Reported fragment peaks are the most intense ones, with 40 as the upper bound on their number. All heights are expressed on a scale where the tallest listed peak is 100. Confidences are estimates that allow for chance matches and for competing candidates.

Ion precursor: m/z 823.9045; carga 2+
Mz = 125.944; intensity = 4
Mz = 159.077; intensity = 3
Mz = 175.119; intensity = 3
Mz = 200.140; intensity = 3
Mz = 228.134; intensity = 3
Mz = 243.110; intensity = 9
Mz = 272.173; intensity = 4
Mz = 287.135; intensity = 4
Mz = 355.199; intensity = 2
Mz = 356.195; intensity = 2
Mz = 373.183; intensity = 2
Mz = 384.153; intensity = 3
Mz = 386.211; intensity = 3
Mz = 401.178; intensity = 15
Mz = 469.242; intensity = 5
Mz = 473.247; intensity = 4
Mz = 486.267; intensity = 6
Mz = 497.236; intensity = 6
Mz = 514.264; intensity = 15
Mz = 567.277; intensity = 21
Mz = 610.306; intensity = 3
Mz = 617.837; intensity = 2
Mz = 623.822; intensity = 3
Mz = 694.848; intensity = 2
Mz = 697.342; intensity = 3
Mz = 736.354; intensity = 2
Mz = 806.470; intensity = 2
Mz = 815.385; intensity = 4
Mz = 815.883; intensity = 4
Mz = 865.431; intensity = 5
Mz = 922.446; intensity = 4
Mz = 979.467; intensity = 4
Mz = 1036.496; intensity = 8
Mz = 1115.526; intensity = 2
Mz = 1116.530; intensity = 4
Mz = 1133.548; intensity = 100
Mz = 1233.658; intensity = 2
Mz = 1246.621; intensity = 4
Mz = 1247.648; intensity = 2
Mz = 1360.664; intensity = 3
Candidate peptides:
- SAQNLPGGGPASHSNPR (confidence 0.99)
PTMs: none | Molecular formula: C67H107N25O24 | Error: +1.4 ppm | Cleavages seen: 14 of 16 | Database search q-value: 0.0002 | From protein: Centrosomal protein of 41 kDa (CEP41, Q9BYV8) | Measured neutral mass: 1645.794 Da | Order not fixed by the main ion series: S1-A2, P10-A11
Peak labels:
- 159.077: b2+
- 175.119: y1+
- 200.140: internal NL-CO
- 228.134: internal NL
- 243.110: internal QN
- 272.173: y2+
- 287.135: b3+
- 356.195: internal QNL
- 373.183: a4+
- 384.153: b4-NH3+
- 386.211: y3+
- 401.178: b4+
- 473.247: y4+
- 486.267: a5+
- 497.236: b5-NH3+
- 514.264: b5+
- 567.277: y12++
- 610.306: y5+
- 623.822: y13++
- 697.342: y6+
- 736.354: y15-NH3++
- 815.385: parent-NH3++
- 815.883: parent-NH3++ 13C
- 865.431: y8+
- 922.446: y9+
- 979.467: y10+
- 1036.496: y11+
- 1115.526: y12-H2O+
- 1116.530: y12-NH3+
- 1133.548: y12+
- 1246.621: y13+
- 1360.664: y14+

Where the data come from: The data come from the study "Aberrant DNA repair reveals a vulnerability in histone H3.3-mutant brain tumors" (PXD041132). Species: Homo sapiens. Conditions of this sample: strain: U2OS; material: cells (histone gel bands from total extract). The sample was digested using trypsin. Setup: Q Exactive HF, HCD.